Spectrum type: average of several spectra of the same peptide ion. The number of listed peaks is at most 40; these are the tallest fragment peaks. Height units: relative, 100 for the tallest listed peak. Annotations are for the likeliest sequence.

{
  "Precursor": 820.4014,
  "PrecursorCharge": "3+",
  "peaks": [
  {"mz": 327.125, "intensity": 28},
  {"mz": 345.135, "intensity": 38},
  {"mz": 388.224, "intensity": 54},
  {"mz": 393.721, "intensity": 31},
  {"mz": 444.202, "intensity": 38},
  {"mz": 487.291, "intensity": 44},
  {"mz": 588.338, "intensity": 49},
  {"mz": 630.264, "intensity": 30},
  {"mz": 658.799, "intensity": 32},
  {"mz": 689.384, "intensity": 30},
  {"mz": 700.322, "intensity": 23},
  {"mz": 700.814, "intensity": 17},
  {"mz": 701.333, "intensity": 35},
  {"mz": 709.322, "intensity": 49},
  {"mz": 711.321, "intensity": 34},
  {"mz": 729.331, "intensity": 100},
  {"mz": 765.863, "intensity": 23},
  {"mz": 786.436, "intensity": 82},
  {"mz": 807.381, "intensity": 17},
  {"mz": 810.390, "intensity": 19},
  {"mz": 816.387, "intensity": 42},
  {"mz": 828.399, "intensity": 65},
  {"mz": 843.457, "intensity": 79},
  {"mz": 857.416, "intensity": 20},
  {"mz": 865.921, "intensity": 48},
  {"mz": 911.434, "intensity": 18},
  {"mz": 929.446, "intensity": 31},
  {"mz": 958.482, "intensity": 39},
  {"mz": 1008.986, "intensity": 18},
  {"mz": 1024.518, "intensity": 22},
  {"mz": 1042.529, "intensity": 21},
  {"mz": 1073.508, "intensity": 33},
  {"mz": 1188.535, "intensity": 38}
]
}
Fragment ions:
b8: 729.33
y7: 786.44
y8: 843.46
b9: 828.40
y3: 388.22
y5: 588.34
y13^2+: 709.32
y16^2+: 865.92
y4: 487.29
y15^2+: 816.39
y9: 958.48
b4: 345.14
y11: 1188.54
b5: 444.20
a8: 701.33
b8-H2O: 711.32
y10: 1073.51
y12^2+: 658.80
b10: 929.45
y7^2+: 393.72
y6: 689.38
b7: 630.26
b4-H2O: 327.13
y14^2+: 765.86
y13-H2O^2+: 700.32
b11-H2O: 1024.52
b11: 1042.53
b9-H2O: 810.39
b10-H2O: 911.43
y13-NH3^2+: 700.81
y15-H2O^2+: 807.38
Top hit: GASEVEGVVTLTQDDDGPTTVNVR
Probability: 0.99
Lower-ranked matches: none found
Modified residues: none
Formula: C101H167N29O42
Monoisotopic mass: 2458.1823 Da

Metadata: Material from Zea mays was analysed. The method of fragmentation was CID.